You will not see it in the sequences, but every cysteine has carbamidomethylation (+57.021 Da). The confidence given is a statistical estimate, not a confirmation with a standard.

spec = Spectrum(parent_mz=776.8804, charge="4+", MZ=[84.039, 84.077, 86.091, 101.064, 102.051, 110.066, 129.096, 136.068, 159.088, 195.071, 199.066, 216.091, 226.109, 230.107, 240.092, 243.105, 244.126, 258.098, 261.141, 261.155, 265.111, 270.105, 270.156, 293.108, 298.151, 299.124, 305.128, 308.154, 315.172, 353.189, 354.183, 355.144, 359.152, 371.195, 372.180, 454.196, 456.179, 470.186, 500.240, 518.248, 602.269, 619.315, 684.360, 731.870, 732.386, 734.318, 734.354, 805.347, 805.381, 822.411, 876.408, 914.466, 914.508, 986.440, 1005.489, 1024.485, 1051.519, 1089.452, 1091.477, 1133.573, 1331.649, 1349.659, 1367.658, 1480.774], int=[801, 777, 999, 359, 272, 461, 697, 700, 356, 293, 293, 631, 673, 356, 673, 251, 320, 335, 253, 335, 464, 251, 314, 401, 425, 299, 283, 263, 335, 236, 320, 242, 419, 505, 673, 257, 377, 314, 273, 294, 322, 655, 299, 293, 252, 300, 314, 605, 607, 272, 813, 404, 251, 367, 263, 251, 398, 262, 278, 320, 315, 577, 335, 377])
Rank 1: KWTQELQHTQSIYEQISQAADTEQNK
ID confidence: probable
PTMs: none
Intensity explained: 35%
Precursor neutral mass: 3103.492 Da
Interpreted peaks: 159.09 = immonium W | 244.13 = y2-17 | 261.16 = y2 | 298.15 = b2-17 | 359.15 = y6-17^2 | 372.18 = y3-17 | 500.24 = y4-18 | 518.25 = y4 | 602.27 = y5-17 | 619.32 = y5 | 731.87 = b12-18^2 | 734.32 = y6 | 805.38 = y7 | 822.41 = b13^2 | 876.41 = y8 | 914.47 = b7 | 986.44 = y9-18 | 1051.52 = b8 | 1091.48 = y10 | 1349.66 = b11-18 | 1367.66 = b11 | 1480.77 = b12

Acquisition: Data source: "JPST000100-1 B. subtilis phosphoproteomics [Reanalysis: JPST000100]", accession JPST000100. Derived from Bacillus subtilis. Sample conditions: extract: phosphopeptide enrichment. The proteins had been digested by trypsin. The data come from TripleTOF 5600.